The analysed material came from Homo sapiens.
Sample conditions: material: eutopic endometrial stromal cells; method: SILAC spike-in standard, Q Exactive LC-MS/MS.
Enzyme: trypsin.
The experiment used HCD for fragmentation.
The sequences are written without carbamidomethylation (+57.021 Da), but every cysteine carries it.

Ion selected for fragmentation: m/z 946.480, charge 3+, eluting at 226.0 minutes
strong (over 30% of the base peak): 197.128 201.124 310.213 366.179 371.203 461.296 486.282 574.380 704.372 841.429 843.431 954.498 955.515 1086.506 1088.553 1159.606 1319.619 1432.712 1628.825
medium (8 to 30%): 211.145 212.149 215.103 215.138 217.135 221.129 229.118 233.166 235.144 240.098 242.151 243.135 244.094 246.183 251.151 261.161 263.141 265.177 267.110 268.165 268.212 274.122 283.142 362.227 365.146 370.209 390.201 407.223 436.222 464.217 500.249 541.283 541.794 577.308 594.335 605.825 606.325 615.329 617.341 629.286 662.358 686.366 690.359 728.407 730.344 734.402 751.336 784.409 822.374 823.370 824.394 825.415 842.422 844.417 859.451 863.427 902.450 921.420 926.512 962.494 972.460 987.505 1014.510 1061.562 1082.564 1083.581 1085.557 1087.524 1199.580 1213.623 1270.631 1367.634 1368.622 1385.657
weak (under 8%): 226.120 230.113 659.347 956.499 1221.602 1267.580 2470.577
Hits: {"LREFASHLQQLQDALNELTEEHSK as its M+1 isotope": "85%", "anything else": "15%"}
Chemical formula: C122H194N36O42
Calculated monoisotopic mass: 2835.4151 Da
Explained intensity: 29%
Backbone bonds with an ion: 17 of 23
Organism: Homo sapiens
Measured neutral mass: 2836.418 Da (M+1 peak)
Order not fixed by the main ion series: L1-A5, H22-K24
Assignments: {"370.209": "int(LQQ)", "371.203": "y3", "500.249": "y4", "541.794": "b9^2+", "605.825": "b10^2+", "606.325": "b10^2+ iso1", "617.341": "b5", "629.286": "y5", "662.358": "b11^2+", "686.366": "b6-H2O", "704.372": "b6", "730.344": "y6", "824.394": "b7-NH3", "825.415": "y7-H2O", "841.429": "b7", "843.431": "y7", "954.498": "b8", "972.460": "y8", "1082.564": "b9", "1086.506": "y9", "1199.580": "y10", "1270.631": "y11", "1367.634": "y12-H2O", "1368.622": "y12-NH3", "1385.657": "y12"}